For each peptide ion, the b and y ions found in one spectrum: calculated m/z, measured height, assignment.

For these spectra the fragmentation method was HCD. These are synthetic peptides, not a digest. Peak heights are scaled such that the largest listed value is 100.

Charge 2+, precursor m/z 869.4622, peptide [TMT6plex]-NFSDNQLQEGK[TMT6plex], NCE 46
344.213,100 b1
376.276,17 y1
433.297,38 y2
491.282,29 b2
562.340,18 y3
578.314,19 b3
690.398,10 y4
693.341,61 b4
803.482,5 y5
807.383,32 b5
935.442,19 b6
1048.526,3 b7

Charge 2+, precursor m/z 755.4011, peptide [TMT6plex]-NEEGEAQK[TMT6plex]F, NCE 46
344.213,100 b1
473.256,81 b2
523.344,39 y2
602.298,63 b3
651.403,15 y3
659.320,48 b4
722.440,19 y4
788.362,98 b5
859.399,38 b6
908.504,10 y6
987.458,16 b7
1037.547,3 y7

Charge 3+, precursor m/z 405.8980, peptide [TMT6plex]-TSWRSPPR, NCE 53
175.119,100 y1
272.172,39 y2
331.218,59 b1
369.224,35 y3
380.719,27 b4^2+
418.250,43 b2
456.257,35 y4
604.329,9 b3

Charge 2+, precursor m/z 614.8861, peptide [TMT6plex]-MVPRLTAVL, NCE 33
132.102,8 y1
231.170,21 y2
302.207,2 y3
357.220,25 b4^2+
361.211,35 b1
385.250,2 y7^2+
413.762,4 b5^2+
460.279,40 b2
464.286,10 b6^2+
499.805,35 b7^2+
549.339,100 b8^2+
713.433,1 b4
769.493,18 y7
868.561,13 y8
927.565,2 b6
998.602,5 b7
1097.670,2 b8

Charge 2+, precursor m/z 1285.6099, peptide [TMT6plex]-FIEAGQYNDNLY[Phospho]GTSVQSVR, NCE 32
175.119,48 y1
274.187,12 y2
361.219,24 y3
377.239,97 b1
489.278,24 y4
490.323,64 b2
588.346,11 y5
619.365,100 b3
675.378,14 y6
690.402,58 b4
747.424,27 b5
776.426,9 y7
833.448,29 y8
875.482,46 b6
1038.546,21 b7
1076.477,14 y9
1152.589,18 b8
1189.561,8 y10
1267.616,55 b9
1303.604,54 y11
1381.659,11 b10
1418.631,13 y12
1494.743,9 b11
1532.674,10 y13
1695.737,5 y14
1880.818,6 y16
1951.855,8 y17

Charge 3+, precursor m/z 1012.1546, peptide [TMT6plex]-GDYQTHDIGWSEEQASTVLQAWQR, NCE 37
175.119,11 y1
303.178,4 y2
402.219,11 b2
466.227,10 b6^2+
489.257,4 y3
523.741,100 b7^2+
560.294,8 y4
565.282,8 b3
580.283,10 b8^2+
608.793,34 b9^2+
688.353,14 y5
693.341,20 b4
701.833,6 b10^2+
745.349,8 b11^2+
794.388,19 b5
809.870,5 b12^2+
874.392,3 b13^2+
900.505,6 y7
931.447,5 b6
938.421,5 b14^2+
1001.553,5 y8
1046.474,14 b7
1088.585,17 y9
1159.622,20 y10
1287.680,5 y11
1416.723,6 y12

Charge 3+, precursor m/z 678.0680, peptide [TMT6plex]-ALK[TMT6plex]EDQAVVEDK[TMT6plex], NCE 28
301.207,4 b1
376.276,24 y1
386.278,3 b3^2+
414.291,2 b2
450.800,6 b4^2+
491.303,9 y2
508.313,100 b5^2+
572.342,17 b6^2+
607.861,35 b7^2+
620.345,15 y3
657.395,44 b8^2+
706.929,17 b9^2+
719.414,18 y4
771.451,6 b10^2+
809.956,1 y10^2+
818.482,6 y5
828.964,12 b11^2+
866.498,3 y11^2+
889.519,3 y6
1015.619,1 b5
1017.578,11 y7

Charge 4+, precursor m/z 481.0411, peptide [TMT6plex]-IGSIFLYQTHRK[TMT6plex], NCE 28
266.692,1 y2^2+
335.222,2 y3^2+
343.254,1 b1
354.540,5 y6^3+
376.276,2 y1
385.745,6 y4^2+
392.235,7 y7^3+
400.276,2 b2
441.257,17 y8^3+
449.775,21 y5^2+
487.308,36 b3
531.306,100 y6^2+
587.848,78 y7^2+
600.392,41 b4
661.383,39 y8^2+
747.460,15 b5
860.544,2 b6

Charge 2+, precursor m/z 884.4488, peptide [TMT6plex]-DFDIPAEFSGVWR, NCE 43
175.119,23 y1
345.197,34 b1
361.198,5 y2
460.267,3 y3
492.266,7 b2
517.288,3 y4
604.320,4 y5
607.292,100 b3
720.377,27 b4
751.389,9 y6
888.466,6 b6
1017.509,6 b7
1048.521,18 y9
1161.605,18 y10
1423.700,4 y12

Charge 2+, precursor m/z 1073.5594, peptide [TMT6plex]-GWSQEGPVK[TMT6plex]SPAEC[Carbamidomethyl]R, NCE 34
175.119,51 y1
287.192,78 b1
335.150,94 y2
464.192,8 y3
473.271,51 b2
535.229,5 y4
538.790,7 y7^2+
560.303,40 b3
632.282,66 y5
636.850,7 y9^2+
665.361,34 y10^2+
688.362,53 b4
714.406,16 b9^2+
719.314,53 y6
729.882,4 y11^2+
757.922,11 b10^2+
817.404,81 b5
837.428,9 y13^2+
841.967,9 b12^2+
874.426,38 b6
906.488,11 b13^2+
930.467,11 y14^2+
971.478,11 b7
986.504,13 b14^2+
1070.547,27 b8
1076.572,22 y7
1175.640,12 y8
1272.693,29 y9
1329.715,100 y10
1427.805,20 b9
1458.757,26 y11
1514.837,16 b10
1586.816,9 y12
1673.848,24 y13
1811.969,9 b13
1859.927,7 y14

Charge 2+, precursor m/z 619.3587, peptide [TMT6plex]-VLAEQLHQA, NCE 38
218.114,12 y2
329.239,22 b1
355.172,27 y3
442.323,20 b2
468.257,2 y4
510.806,15 b7^2+
513.360,28 b3
574.835,10 b8^2+
596.315,1 y5
642.402,46 b4
770.461,100 b5
883.545,58 b6
1020.604,2 b7

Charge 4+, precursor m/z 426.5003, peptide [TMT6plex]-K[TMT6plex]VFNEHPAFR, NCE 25
175.119,4 y1
245.642,57 y4^2+
294.218,1 b1^2+
314.172,4 y5^2+
322.187,5 y2
343.752,3 b2^2+
393.224,14 y3
405.241,28 b6^3+
417.286,4 b3^2+
461.271,2 b8^3+
474.308,16 b4^2+
490.277,77 y4
510.294,1 b9^3+
538.829,100 b5^2+
607.358,31 b6^2+
627.336,2 y5
1076.651,3 b5

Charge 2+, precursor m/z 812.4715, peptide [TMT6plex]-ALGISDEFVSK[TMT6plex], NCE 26
301.207,67 b1
376.276,35 y1
414.291,64 b2
463.308,69 y2
471.313,33 b3
562.376,27 y3
584.397,70 b4
662.372,8 y10^2+
671.429,25 b5
709.445,34 y4
786.456,100 b6
838.487,92 y5
915.498,39 b7
953.514,25 y6
1040.546,74 y7
1062.567,31 b8
1153.630,21 y8
1161.635,36 b9
1210.652,66 y9
1248.667,16 b10
1323.736,48 y10

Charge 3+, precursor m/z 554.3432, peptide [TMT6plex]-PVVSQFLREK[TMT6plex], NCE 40
253.163,8 y2^2+
327.223,3 b1
331.213,5 y3^2+
376.276,100 y1
387.755,7 y4^2+
426.291,87 b2
461.290,5 y5^2+
505.318,91 y2
525.360,80 b3
568.835,20 y7^2+
578.856,15 b8^2+
612.392,48 b4
618.369,36 y8^2+
643.377,11 b9^2+
661.419,12 y3
667.903,23 y9^2+
740.450,86 b5
774.503,9 y4
887.519,40 b6
921.572,13 y5
1000.603,12 b7
1049.630,10 y6
1136.662,51 y7
1235.731,32 y8
1334.799,19 y9